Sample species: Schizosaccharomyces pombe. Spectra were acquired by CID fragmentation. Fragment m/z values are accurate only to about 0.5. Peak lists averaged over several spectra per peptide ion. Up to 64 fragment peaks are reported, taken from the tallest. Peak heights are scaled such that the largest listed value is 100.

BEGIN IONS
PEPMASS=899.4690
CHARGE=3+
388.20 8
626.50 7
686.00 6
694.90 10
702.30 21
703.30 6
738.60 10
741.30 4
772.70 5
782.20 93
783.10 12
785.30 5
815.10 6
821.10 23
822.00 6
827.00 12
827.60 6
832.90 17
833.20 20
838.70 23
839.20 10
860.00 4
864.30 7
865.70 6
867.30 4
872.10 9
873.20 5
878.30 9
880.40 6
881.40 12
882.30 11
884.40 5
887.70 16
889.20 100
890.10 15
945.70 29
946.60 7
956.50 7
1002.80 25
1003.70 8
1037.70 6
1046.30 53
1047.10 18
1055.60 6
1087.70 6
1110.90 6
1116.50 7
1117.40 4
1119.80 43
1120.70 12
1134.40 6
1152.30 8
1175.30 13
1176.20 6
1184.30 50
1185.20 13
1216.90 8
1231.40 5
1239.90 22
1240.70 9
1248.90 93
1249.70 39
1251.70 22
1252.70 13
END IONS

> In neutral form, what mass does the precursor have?
Computed: 2695.385 Da. Method: (m/z − 1.00728) × 3.

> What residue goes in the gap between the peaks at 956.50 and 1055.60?
Subtraction gives 99.10, which matches the residue mass of valine (V) (99.07).

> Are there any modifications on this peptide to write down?
Yes. Reportable: oxidation on M5.

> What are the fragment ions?
y8 (956.50), y9 (1055.60), y11 (1251.70), y11²⁺ (626.50), y12²⁺ (694.90), y13²⁺ (738.60), y14²⁺ (782.20), y15²⁺ (838.70), y16²⁺ (889.20), y17²⁺ (945.70), y18²⁺ (1002.80), y19²⁺ (1046.30), y20²⁺ (1119.80), y21²⁺ (1184.30), y22²⁺ (1248.90), y22³⁺ (832.90), b10 (1134.40), y21-H2O²⁺ (1175.30), b10-H2O (1116.50), b10-H2O M+1 (1117.40), y11 M+1 (1252.70)

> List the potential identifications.
1. TVEEM[Oxidation]SNITISSHPVVNEQIAILR: very high

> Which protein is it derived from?
Putative uracil phosphoribosyltransferase urg2 (urg2, Q9US43), residues 12 to 35.

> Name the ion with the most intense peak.
The ion y16²⁺ accounts for m/z 889.20: the last 16 residues (TISSHPVVNEQIAILR), charge 2+.